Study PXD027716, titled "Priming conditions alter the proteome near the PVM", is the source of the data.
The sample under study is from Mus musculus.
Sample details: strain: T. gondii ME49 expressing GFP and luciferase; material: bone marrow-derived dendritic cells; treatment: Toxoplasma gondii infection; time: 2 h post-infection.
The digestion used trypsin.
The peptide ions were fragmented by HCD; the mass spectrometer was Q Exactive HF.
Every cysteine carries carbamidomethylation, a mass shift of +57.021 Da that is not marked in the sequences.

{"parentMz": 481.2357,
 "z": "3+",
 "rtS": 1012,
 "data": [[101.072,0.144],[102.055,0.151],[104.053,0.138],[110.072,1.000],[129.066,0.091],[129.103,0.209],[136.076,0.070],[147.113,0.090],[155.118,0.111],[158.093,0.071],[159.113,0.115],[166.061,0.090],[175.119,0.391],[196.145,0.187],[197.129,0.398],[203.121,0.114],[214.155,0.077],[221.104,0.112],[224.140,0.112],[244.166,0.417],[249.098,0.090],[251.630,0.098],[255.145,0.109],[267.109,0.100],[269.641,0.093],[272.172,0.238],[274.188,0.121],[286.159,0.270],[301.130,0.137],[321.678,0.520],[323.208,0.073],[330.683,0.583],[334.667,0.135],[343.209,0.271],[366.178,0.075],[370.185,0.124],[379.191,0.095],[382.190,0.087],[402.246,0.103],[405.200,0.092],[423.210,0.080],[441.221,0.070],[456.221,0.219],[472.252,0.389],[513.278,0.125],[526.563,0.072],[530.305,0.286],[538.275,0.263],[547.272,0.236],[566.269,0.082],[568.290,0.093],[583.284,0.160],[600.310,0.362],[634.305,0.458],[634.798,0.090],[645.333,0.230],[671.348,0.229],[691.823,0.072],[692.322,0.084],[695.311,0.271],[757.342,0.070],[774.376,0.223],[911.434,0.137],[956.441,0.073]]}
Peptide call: VEHSQNLSSSEPK (confidence 0.99)
Mods: none; Molecular formula: C59H96N18O24; Monoisotopic mass: 1440.6845 Da; Mass error: +0.5 ppm; Matched intensity: 26%; Cleavages seen: 7 of 12; Protein match: Ral GTPase-activating protein subunit alpha-2 (Ralgapa2, A3KGS3); Residues: 783-795; Species: Mus musculus; Residues whose order the peaks leave open: V1-E2, S4-N6, S9-E11
What each peak is: 101.072 is immonium Q; 102.055 is immonium E; 110.072 is immonium H; 129.103 is y1-H2O; 147.113 is y1; 244.166 is y2; 366.178 is b3; 405.200 is y11+++; 547.272 is y5; 634.305 is y6; 695.311 is b6
Probable second peptide in the scan: QLVMNHM(ox)HHEDQQVR (4+), giving 175.119 is y1; 274.188 is y2; 402.246 is y3; 530.305 is y4; 645.333 is y5; 774.376 is y6; 911.434 is y7